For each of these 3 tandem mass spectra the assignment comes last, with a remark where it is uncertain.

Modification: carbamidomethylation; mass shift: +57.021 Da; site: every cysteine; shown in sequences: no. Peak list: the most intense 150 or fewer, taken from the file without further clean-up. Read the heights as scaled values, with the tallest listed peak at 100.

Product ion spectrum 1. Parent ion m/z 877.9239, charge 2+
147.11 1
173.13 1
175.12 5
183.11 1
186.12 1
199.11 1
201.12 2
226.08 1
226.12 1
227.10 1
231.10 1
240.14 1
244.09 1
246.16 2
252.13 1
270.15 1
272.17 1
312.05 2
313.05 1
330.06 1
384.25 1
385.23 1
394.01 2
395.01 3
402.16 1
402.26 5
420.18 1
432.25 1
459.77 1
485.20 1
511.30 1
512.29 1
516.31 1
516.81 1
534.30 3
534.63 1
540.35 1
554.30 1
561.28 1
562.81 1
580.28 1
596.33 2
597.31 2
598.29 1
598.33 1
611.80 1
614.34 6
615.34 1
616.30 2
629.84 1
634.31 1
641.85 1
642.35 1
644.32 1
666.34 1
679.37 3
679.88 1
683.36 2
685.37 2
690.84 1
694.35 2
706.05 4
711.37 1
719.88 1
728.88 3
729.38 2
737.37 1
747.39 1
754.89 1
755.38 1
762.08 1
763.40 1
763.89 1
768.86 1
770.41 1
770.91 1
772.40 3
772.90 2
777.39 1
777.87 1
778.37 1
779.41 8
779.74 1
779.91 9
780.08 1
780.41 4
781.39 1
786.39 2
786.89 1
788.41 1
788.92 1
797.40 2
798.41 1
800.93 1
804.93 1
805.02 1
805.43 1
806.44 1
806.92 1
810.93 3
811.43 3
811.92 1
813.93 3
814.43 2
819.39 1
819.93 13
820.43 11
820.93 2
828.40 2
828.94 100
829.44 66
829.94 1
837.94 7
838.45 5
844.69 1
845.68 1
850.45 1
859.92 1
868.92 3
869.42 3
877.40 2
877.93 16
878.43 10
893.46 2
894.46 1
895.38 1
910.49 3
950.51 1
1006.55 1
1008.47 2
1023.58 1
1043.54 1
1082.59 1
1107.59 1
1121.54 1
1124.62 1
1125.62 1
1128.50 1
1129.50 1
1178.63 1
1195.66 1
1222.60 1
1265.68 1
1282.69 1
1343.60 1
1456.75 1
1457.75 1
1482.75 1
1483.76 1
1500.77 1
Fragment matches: 175.12 is y1 +R; 246.16 is y2 +A; 402.26 is y3 +R; 614.34 is y5 +PD; 895.38 is y7 +NS[+79.9663]; 1008.47 is y8 +L; 1121.54 is y9 +L; 561.28 is y9^2; 1222.60 is y10 +T; 611.80 is y10^2; 690.84 is y12^2 +SA; 777.87 is y14^2 +SS; 201.12 is b2 +LS; 634.31 is b7; 747.39 is b8 +L; 384.25 is y3-H2O; 385.23 is y3-NH3; 596.33 is y5-H2O; 597.31 is y5-NH3; 683.36 is y6-H3PO4; 797.40 is y7-H3PO4; 910.49 is y8-H3PO4; 1023.58 is y9-H3PO4; 512.29 is y9-H3PO4^2; 1124.62 is y10-H3PO4; 562.81 is y10-H3PO4^2; 1195.66 is y11-H3PO4; 598.33 is y11-H3PO4^2; 1282.69 is y12-H3PO4; 641.85 is y12-H3PO4^2; 685.37 is y13-H3PO4^2; 1456.75 is y14-H3PO4; 728.88 is y14-H3PO4^2; 768.86 is y14-H2O^2; 772.40 is y15-H3PO4^2; 183.11 is b2-H2O; 270.15 is b3-H2O; 616.30 is b7-H2O; 1043.54 is b11-H3PO4; 1482.75 is b15-H3PO4; 173.13 is a2; 828.94 is prec-H3PO4^2; 868.92 is prec-H2O^2; 877.93 is prec^2; 615.34 is y5 M+1; 642.35 is y12-H3PO4^2 M+1; 729.38 is y14-H3PO4^2 M+1; 772.90 is y15-H3PO4^2 M+1; 778.37 is y14^2 M+1; 798.41 is y7-H3PO4 M+1; 829.44 is prec-H3PO4^2 M+1; 829.94 is prec-H3PO4^2 M+2; 869.42 is prec-H2O^2 M+1; 878.43 is prec^2 M+1; 1125.62 is y10-H3PO4 M+1; 1457.75 is y14-H3PO4 M+1; 1483.76 is b15-H3PO4 M+1
Peptide: LSSSSATLLNS[+79.9663]PDRAR, 99%

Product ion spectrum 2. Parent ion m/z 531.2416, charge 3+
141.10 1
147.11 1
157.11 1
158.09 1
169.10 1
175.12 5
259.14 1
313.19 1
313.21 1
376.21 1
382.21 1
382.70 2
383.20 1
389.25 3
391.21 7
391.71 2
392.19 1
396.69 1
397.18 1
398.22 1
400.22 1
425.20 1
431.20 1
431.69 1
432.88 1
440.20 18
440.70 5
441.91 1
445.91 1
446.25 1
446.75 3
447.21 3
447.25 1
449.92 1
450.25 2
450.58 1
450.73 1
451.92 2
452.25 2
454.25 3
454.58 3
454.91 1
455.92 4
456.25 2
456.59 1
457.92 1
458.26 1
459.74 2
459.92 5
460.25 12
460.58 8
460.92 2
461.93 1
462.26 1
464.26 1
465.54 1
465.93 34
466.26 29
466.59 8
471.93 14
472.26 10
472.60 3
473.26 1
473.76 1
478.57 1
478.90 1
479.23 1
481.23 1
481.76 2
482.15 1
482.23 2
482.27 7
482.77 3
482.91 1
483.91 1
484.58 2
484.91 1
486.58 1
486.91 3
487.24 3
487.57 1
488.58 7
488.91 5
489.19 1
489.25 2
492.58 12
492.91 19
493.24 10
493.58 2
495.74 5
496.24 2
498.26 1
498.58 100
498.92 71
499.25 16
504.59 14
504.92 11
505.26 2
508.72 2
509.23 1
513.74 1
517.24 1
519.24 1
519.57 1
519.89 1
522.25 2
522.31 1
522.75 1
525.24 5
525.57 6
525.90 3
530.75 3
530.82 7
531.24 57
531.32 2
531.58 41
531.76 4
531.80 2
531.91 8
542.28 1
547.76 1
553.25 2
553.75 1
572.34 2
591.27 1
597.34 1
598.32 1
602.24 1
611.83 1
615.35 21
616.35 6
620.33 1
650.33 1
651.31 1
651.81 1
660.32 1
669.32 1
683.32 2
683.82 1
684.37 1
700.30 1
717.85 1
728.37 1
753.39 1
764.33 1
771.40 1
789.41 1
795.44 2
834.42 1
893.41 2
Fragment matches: 175.12 is y1 +R; 389.25 is y3 +LT; 615.35 is y5 +PE; 313.21 is b2 +RR; 157.11 is b2^2; 489.19 is b7^2; 602.24 is b9^2 +PE; 158.09 is y1-NH3; 259.14 is y2-NH3; 597.34 is y5-H2O; 598.32 is y5-NH3; 684.37 is y6-H3PO4; 764.33 is y6-H2O; 771.40 is y7-H3PO4; 464.26 is y8-H3PO4^2; 547.76 is y9-H2O^2; 591.27 is y10-H3PO4^2; 669.32 is y11-H3PO4^2; 313.19 is b5-H3PO4^2; 396.69 is b6-H2O^2; 397.18 is b6-NH3^2; 440.20 is b7-H3PO4^2; 553.25 is b9-H3PO4^2; 660.32 is b11-H3PO4^2; 700.30 is b11-H2O^2; 498.58 is prec-H3PO4^3; 525.24 is prec-H2O^3; 525.57 is prec-NH3^3; 531.24 is prec^3; 440.70 is b7-H3PO4^2 M+1; 498.92 is prec-H3PO4^3 M+1; 499.25 is prec-H3PO4^3 M+2; 525.90 is prec-NH3^3 M+1; 531.58 is prec^3 M+1; 531.91 is prec^3 M+2; 553.75 is b9-H3PO4^2 M+1; 616.35 is y5 M+1
Peptide: RRS[+79.9663]SRSS[+79.9663]PELTR, 40% / RRSS[+79.9663]RSS[+79.9663]PELTR, 35% / RRSSRS[+79.9663]S[+79.9663]PELTR, 5% / RRS[+79.9663]SRS[+79.9663]SPELTR, 5%
These differ only in where the modification sits.

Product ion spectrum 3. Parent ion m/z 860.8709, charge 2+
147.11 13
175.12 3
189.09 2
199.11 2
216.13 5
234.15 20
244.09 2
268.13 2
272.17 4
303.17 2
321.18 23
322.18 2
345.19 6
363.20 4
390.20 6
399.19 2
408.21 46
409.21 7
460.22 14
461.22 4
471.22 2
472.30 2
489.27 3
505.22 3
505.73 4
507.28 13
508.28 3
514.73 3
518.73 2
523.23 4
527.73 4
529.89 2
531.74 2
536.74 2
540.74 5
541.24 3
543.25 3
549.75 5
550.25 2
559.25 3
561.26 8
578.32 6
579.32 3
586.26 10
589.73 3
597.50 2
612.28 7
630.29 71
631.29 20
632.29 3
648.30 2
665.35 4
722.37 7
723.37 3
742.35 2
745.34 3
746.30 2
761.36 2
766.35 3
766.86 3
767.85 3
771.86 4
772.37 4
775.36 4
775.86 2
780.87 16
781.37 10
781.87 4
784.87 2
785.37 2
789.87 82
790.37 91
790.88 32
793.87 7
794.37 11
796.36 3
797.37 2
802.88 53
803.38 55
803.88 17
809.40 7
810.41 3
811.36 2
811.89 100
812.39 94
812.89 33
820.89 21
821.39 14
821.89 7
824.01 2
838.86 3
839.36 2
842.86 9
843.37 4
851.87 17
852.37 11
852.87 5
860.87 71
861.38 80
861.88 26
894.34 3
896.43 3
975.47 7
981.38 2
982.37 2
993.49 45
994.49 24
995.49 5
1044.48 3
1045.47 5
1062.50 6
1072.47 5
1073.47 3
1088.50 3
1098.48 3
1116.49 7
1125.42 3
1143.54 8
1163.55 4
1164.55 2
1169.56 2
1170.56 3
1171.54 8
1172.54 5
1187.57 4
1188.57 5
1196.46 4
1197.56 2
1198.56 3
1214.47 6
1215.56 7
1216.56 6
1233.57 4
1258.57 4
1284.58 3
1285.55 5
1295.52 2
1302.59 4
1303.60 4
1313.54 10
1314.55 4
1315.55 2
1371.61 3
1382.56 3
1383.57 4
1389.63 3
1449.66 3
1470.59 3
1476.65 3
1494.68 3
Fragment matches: 147.11 is y1 +K; 234.15 is y2 +S; 321.18 is y3 +S; 408.21 is y4 +S; 507.28 is y5 +V; 578.32 is y6 +A; 665.35 is y7 +S; 722.37 is y8 +G; 809.40 is y9 +S; 896.43 is y10 +S; 993.49 is y11 +P; 189.09 is b2 +TS; 345.19 is b3 +R; 460.22 is b4 +D; 561.26 is b5 +T; 1214.47 is b12; 1313.54 is b13 +V; 216.13 is y2-H2O; 303.17 is y3-H2O; 390.20 is y4-H2O; 489.27 is y5-H2O; 975.47 is y11-H2O; 1163.55 is y13-H3PO4; 761.36 is y16-H3PO4^2; 543.25 is b5-H2O; 630.29 is b6-H3PO4; 894.34 is b8-H2O; 981.38 is b9-H2O; 1125.42 is b11-H2O; 523.23 is b11-H3PO4^2; 1116.49 is b12-H3PO4; 1196.46 is b12-H2O; 1215.56 is b13-H3PO4; 1302.59 is b14-H3PO4; 1382.56 is b14-H2O; 1389.63 is b15-H3PO4; 1470.59 is b15-NH3; 1476.65 is b16-H3PO4; 1285.55 is a13; 811.89 is prec-H3PO4^2; 851.87 is prec-H2O^2; 860.87 is prec^2; 322.18 is y3 M+1; 409.21 is y4 M+1; 461.22 is b4 M+1; 508.28 is y5 M+1; 579.32 is y6 M+1; 631.29 is b6-H3PO4 M+1; 632.29 is b6-H3PO4 M+2; 723.37 is y8 M+1; 810.41 is y9 M+1; 812.39 is prec-H3PO4^2 M+1; 812.89 is prec-H3PO4^2 M+2; 852.37 is prec-H2O^2 M+1; 852.87 is prec-H2O^2 M+2; 861.38 is prec^2 M+1; 861.88 is prec^2 M+2; 982.37 is b9-H2O M+1; 994.49 is y11 M+1; 995.49 is y11 M+2; 1164.55 is y13-H3PO4 M+1; 1216.56 is b13-H3PO4 M+1; 1303.60 is b14-H3PO4 M+1; 1314.55 is b13 M+1; 1315.55 is b13 M+2; 1383.57 is b14-H2O M+1
Peptide: TSRDTS[+79.9663]PSSGSAVSSSK, 99%

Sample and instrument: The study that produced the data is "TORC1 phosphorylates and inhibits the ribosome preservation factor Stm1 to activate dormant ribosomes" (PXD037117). The study covers Saccharomyces cerevisiae and Homo sapiens. Run on Orbitrap Fusion Lumos.